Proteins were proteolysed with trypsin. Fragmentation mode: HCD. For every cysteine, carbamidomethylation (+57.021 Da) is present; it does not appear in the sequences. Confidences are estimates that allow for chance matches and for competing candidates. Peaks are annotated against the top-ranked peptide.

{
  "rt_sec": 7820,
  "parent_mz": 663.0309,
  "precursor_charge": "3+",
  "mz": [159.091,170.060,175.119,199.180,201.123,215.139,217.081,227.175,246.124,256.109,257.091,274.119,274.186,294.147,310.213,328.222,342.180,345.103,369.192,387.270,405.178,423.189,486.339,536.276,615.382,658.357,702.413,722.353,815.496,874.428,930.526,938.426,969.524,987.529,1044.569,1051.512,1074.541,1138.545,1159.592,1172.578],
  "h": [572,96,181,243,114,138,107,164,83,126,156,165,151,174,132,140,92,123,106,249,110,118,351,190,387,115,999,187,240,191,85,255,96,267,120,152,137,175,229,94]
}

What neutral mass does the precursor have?
Neutral mass = 3 × (m/z − 1.00728) = 1986.071 Da.

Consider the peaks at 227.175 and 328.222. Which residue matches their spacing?
Spacing 101.047 -> threonine (T), residue mass 101.048.

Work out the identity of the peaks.
175.119 is y(1), 274.186 is y(2), 387.270 is y(3), 486.339 is y(4), 615.382 is y(5), 702.413 is y(6), 815.496 is y(7), 930.526 is y(8), 1044.569 is y(10), 1159.592 is y(11), 227.175 is b(2), 328.222 is b(3), 1172.578 is b(13), 310.213 is b(3)-18, 199.180 is a(2), 201.123 is LS internal, 215.139 is LT internal, 217.081 is TN[+0.9840] internal, 345.103 is N[+0.9840]GGD internal

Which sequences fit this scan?
LLTLAGGTTN[+0.9840]GGDLSEVLVR
ID confidence: highly likely

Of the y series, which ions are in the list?
y1, y2, y3, y4, y5, y6, y7, y8, y10 and y11.